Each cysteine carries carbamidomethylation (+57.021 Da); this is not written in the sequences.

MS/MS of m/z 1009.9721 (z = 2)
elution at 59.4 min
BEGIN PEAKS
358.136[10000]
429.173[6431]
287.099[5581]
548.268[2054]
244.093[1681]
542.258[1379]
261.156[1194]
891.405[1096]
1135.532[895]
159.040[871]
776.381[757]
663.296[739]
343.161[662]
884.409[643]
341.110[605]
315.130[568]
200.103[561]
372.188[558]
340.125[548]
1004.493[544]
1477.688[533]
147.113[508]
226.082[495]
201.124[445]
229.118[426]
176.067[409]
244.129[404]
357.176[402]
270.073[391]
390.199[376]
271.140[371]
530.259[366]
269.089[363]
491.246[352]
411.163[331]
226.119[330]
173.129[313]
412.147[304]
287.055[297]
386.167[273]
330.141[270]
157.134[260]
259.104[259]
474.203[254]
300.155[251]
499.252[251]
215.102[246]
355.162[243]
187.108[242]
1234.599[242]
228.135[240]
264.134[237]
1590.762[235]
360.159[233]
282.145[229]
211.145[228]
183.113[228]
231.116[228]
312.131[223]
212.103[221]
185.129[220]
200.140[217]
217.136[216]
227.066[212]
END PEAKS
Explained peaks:
147.113,y1
157.134,int AI-CO
159.040,b1
185.129,int AI
200.103,int QA
200.140,int QV-CO
201.124,int ID-CO
228.135,int QV
229.118,int ID
231.116,int VM
244.093,int DQ
244.129,y2-NH3
259.104,a2
261.156,y2
269.089,b2-H2O
270.073,b2-NH3
271.140,int QAA
287.099,b2
300.155,int AID
330.141,a3
340.125,b3-H2O
341.110,b3-NH3
343.161,int DQV
357.176,int IDQ
358.136,b3
360.159,int MID
372.188,y3-H2O
390.199,y3
411.163,b4-H2O
412.147,b4-NH3
429.173,b4
474.203,int DQVM
491.246,y4
530.259,y5-H2O
542.258,b5
548.268,y5
663.296,y6
776.381,y7
884.409,b8
891.405,y8
1004.493,y9
1135.532,y10
1234.599,y11
1477.688,y13
1590.762,y14
Call: [+43.0058]-DQAAIDQVMIDLDGTENK
Match confidence: high
Modifications: carbamylation on the N-terminus; Formula: C82H135N23O34S; Theoretical neutral mass: 2017.9262 Da; Precursor error: +1.7 ppm; Bonds covered: 16 of 17; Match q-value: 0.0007; Protein: Enolase (eno, A0A191W6B1); Protein positions: 86-103; Observed mass: 2017.930 Da

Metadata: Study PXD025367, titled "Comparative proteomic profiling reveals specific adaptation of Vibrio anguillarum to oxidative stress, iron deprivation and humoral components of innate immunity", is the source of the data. Sampled organism(s): Vibrio anguillarum. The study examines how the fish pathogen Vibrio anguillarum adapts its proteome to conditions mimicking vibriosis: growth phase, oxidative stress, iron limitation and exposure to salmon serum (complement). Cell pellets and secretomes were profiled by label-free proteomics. Proteins were proteolysed with trypsin. The measurements used Q Exactive as the mass spectrometer and HCD for fragmentation.